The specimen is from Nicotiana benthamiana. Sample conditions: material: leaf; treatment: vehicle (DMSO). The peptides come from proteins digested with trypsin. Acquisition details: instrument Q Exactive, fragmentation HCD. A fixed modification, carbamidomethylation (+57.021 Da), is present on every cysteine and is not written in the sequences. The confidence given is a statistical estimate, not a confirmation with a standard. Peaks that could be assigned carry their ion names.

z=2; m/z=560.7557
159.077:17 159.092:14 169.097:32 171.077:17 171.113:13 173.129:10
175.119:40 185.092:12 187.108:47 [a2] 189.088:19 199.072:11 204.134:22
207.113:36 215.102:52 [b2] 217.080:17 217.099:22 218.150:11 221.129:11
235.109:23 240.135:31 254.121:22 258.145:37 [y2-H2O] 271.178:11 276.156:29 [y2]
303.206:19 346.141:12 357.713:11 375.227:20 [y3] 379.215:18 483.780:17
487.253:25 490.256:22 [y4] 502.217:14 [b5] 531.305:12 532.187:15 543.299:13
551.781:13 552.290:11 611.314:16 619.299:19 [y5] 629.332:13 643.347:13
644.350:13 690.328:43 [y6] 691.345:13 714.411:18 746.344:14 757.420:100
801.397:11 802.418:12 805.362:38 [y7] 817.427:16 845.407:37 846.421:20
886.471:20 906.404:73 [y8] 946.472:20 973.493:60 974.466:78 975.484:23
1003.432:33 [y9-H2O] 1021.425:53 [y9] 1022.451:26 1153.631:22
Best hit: VDTDAEDVEK - 99%
Monoisotopic mass: 1119.4932 Da | Mass error: +3.3 ppm | Matched intensity: 30% | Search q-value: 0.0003 | Residues whose order the peaks leave open: E9-K10